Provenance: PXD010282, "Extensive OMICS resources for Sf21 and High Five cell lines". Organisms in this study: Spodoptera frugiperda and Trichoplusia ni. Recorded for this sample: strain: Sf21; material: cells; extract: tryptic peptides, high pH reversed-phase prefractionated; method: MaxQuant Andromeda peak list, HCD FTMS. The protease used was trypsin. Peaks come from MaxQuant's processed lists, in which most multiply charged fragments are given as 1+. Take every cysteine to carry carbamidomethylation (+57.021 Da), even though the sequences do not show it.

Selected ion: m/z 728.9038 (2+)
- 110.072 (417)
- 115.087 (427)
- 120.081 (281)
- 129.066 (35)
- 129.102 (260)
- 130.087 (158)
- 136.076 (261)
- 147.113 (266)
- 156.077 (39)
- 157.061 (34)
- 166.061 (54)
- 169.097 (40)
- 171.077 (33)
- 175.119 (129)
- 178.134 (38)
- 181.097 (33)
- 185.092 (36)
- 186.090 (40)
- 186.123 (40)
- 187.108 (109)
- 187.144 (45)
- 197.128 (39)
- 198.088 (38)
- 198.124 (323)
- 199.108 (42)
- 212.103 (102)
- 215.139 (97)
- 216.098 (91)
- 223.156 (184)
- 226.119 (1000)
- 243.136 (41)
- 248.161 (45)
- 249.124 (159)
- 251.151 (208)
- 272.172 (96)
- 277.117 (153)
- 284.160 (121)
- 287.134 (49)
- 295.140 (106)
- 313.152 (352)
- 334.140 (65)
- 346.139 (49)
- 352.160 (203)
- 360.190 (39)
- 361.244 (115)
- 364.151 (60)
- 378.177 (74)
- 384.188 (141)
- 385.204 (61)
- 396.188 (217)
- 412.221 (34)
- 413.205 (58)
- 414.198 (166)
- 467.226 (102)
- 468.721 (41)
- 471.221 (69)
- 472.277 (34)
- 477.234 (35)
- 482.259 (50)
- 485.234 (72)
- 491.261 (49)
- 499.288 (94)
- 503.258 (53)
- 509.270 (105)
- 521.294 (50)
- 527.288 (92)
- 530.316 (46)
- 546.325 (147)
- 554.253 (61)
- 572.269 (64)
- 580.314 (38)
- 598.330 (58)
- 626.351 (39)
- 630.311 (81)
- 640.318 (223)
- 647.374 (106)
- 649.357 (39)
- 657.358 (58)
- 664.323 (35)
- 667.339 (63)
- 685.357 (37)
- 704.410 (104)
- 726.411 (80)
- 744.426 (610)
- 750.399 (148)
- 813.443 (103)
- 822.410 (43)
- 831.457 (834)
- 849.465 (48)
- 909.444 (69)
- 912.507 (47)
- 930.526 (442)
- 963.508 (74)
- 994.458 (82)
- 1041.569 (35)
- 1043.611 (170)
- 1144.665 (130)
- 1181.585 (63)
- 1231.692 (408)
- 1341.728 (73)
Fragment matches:
ion	m/z
y1	147.113
y3	361.244
y5	546.325
y6	647.374
y7	744.426
y8	831.457
y9	930.526
y10	1043.611
y11	1144.665
y12	1231.692
b2	226.119
b3	313.152
b4	414.198
b5	527.288
b6	626.351
y1-H2O	129.102
y1-NH3	130.087
y4-NH3	472.277
y7-H2O	726.411
y8-H2O	813.443
y9-H2O	912.507
y13-H2O	1341.728
b3-H2O	295.140
b4-H2O	396.188
b5-H2O	509.270
a2	198.124
a5	499.288
int VS-H2O	169.097
int PT-H2O	181.097
int SP	185.092
int VS	187.108
int TL-CO	187.144
int TL-H2O	197.128
int QS-H2O	198.088
int PT	199.108
int TL	215.139
int QS	216.098
int VSP	284.160
int TGQ	287.134
int PTGQ	384.188
int PTGQT	485.234
First choice: PQSTLVSPTGQTLK (0.99)
Molecular formula: C63H109N17O22
Mass error: -0.2 ppm
Cleavages seen: 10 of 13
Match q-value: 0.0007
Observed mass: 1455.793 Da
Residues whose order the peaks leave open: P1-Q2, G10-Q11, T12-L13